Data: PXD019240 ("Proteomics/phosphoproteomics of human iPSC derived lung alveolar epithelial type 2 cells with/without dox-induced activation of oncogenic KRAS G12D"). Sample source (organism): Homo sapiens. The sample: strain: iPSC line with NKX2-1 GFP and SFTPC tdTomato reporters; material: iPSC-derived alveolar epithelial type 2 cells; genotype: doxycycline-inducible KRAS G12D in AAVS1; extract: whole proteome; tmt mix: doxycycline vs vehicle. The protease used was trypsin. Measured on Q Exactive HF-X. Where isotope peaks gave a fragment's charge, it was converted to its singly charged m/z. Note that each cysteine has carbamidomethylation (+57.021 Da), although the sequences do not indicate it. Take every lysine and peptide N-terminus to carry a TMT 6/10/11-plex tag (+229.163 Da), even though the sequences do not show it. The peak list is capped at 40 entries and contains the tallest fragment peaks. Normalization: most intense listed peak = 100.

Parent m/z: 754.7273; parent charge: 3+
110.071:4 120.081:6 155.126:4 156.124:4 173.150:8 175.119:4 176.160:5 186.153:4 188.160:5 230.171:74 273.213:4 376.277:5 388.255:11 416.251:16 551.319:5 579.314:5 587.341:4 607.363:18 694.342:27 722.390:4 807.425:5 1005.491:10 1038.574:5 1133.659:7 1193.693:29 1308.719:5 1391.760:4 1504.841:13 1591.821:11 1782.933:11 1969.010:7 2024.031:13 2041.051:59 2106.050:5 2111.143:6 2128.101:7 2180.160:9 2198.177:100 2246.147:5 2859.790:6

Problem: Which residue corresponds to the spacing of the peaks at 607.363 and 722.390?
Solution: The gap comes to 115.027. The residue that fits is aspartate (D), residue mass 115.027.

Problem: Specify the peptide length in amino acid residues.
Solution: A total of 13 residues.

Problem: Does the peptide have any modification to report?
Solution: Yes, oxidation on M5.

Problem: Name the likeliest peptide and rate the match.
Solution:
  WYDLM[Oxidation]DNKDKGSS | near certain, 99%

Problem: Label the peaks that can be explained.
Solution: 230.171 is tag ion, 388.255 is a1, 416.251 is b1, 551.319 is a2, 579.314 is b2, 587.341 is internal DNK, 607.363 is y4, 694.342 is b3, 722.390 is y5, 807.425 is b4, 1005.491 is b6-CH4SO, 1193.693 is y7, 1308.719 is y8, 1391.760 is y9-CH4SO, 1504.841 is y10-CH4SO, 1591.821 is b9-CH4SO, 1782.933 is y12-CH4SO

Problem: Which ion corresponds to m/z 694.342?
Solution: The peak at m/z 694.342 is b3: the first 3 residues (WYD), charge 1+.